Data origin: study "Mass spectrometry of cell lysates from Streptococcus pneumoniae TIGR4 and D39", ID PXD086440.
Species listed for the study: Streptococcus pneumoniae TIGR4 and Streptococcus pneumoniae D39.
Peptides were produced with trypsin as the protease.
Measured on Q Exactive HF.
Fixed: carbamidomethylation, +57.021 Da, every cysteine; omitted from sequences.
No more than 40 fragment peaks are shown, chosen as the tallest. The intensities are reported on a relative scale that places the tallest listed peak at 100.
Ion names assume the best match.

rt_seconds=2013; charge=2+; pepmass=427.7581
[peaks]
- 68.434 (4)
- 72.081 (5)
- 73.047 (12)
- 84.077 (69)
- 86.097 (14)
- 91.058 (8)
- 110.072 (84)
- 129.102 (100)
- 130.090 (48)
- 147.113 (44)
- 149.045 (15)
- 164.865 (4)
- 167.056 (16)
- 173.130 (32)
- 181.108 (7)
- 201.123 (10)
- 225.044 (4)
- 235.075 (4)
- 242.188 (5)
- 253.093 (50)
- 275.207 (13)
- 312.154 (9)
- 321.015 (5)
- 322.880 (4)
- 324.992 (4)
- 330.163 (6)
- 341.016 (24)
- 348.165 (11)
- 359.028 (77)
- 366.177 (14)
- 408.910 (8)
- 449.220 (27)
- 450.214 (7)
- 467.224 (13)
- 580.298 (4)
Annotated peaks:
147.113  y1+ +K
275.207  y2+ +K
253.093  b2+ +HD
366.177  b3+ +I
467.224  b4+ +T
129.102  y1-H2O+
348.165  b3-H2O+
86.097  immonium L/I
110.072  immonium H
Peptide: HDITIKK
Chance of being right: 99%
Mods: none
Molecular formula: C38H67N11O11
Calculated mass: 853.5022 Da
Precursor mass error: -0.6 ppm
Intensity explained: 45%
Bond coverage: 5 of 6
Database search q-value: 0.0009
Precursor neutral mass: 853.502 Da
Residues whose order the peaks leave open: H1-D2